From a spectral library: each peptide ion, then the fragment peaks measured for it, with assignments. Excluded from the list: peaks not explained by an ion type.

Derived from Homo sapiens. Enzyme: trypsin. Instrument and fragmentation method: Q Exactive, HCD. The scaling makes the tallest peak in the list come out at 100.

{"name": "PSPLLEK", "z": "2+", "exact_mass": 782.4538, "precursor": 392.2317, "m_z": [129.102, 130.086, 147.112, 157.096, 167.081, 185.091, 258.144, 264.134, 276.155, 280.166, 298.174, 300.192, 324.229, 389.237, 395.228, 411.260, 453.267, 502.324, 599.374, 686.409], "rel": [69, 49, 70, 100, 13, 80, 22, 6, 13, 5, 16, 17, 9, 19, 8, 6, 10, 11, 77, 28], "assignment": ["y1-18", "y1-17", "y1", "a2", "b2-18", "b2", "y2-18", "b3-18", "y2", "internal SPL-18", "internal SPL", "y5^2", "internal PLL", "y3", "b4", "internal SPLL", "internal PLLE", "y4", "y5", "y6"]}
Estimated confidence: firm, 99%

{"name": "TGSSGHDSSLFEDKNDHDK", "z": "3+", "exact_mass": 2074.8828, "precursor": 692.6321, "m_z": [110.071, 120.080, 129.102, 130.086, 131.081, 147.112, 159.076, 195.087, 244.129, 253.092, 262.141, 310.111, 397.147, 399.198, 610.252, 628.266, 686.632, 756.365, 798.291, 816.297, 871.392, 872.376, 911.379, 929.384, 1000.431, 1147.494], "rel": [100, 67, 58, 17, 11, 24, 20, 5, 6, 21, 9, 4, 4, 12, 5, 7, 18, 5, 6, 6, 9, 6, 6, 5, 8, 5], "assignment": ["imm H", "imm F", "y1-18", "y1-17", "a2", "y1", "b2", "internal GH", "y2-18", "internal HD", "y2", "internal GHD", "internal SGHD", "y3", "y5-18", "y5", "p-18^3", "y6", "b9-18", "b9", "y7", "y15^2", "b10-18", "b10", "y8", "y9"]}
Estimated confidence: firm, 99%

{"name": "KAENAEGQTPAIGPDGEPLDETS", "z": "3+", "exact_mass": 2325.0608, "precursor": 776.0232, "m_z": [141.102, 169.097, 183.149, 185.091, 186.087, 189.086, 207.097, 211.143, 213.086, 245.075, 270.107, 282.180, 326.170, 346.123, 399.149, 455.212, 465.218, 514.258, 549.263, 556.258, 597.294, 605.805, 625.297, 634.316, 643.298, 661.302, 700.323, 828.382, 833.387, 911.410, 929.429, 938.454, 995.968, 1051.982, 1059.443, 1060.486, 1097.517, 1116.465, 1210.602, 1267.624], "rel": [28, 41, 41, 17, 16, 28, 100, 20, 33, 33, 33, 11, 60, 12, 25, 36, 20, 15, 27, 14, 14, 38, 17, 33, 34, 50, 13, 38, 33, 26, 84, 15, 16, 12, 25, 61, 59, 37, 46, 19], "assignment": ["internal PA-28", "internal PA", "internal PL-28", "internal PD-28", "internal NA", "y2-18", "y2", "internal PL", "internal PD", "internal DE", "internal GPD", "internal PAI", "internal PLD", "internal DET", "internal PDGE", "internal EPLD", "b9^2", "b5", "b11^2", "internal PLDET", "b12-17^2", "b12^2", "b6-18", "b13^2", "b6", "y6", "b7", "b8", "b17^2", "b9-18", "b9", "b19^2", "b20^2", "b21-17^2", "y10", "b21^2", "b11", "y11", "b12", "b13"]}
Estimated confidence: firm, 99%

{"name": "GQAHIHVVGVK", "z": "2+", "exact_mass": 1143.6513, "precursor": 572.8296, "m_z": [110.071, 129.102, 130.086, 147.112, 169.060, 181.108, 186.086, 209.102, 209.138, 223.154, 237.132, 246.180, 251.149, 256.164, 257.124, 303.202, 322.186, 322.665, 350.218, 366.187, 372.199, 393.222, 394.181, 402.270, 444.773, 450.242, 479.270, 480.287, 499.778, 501.338, 507.264, 563.826, 564.323, 616.327, 638.396, 644.323, 715.394, 743.391, 751.478, 842.460, 888.542, 899.477, 959.573, 998.544], "rel": [72, 85, 66, 100, 17, 10, 30, 13, 11, 10, 10, 8, 18, 5, 6, 22, 8, 11, 6, 17, 7, 4, 25, 18, 17, 10, 12, 13, 5, 7, 22, 4, 6, 10, 26, 27, 7, 15, 19, 8, 8, 9, 9, 7], "assignment": ["imm H", "y1-18", "y1-17", "y1", "b2-17", "internal AH-28", "b2", "internal AH", "internal HV-28", "internal HI-28", "internal HV", "y2", "internal HI", "internal VVG", "b3", "y3", "internal AHI", "b6^2", "internal IHV", "a4", "b7^2", "internal HVVG", "b4", "y4", "y8^2", "b9^2", "a5", "y9^2", "b10^2", "y5", "b5", "p-18^2", "p-17^2", "a6", "y6", "b6", "a7", "b7", "y7", "b8", "y8", "b9", "y9", "b10"]}
Estimated confidence: firm, 99%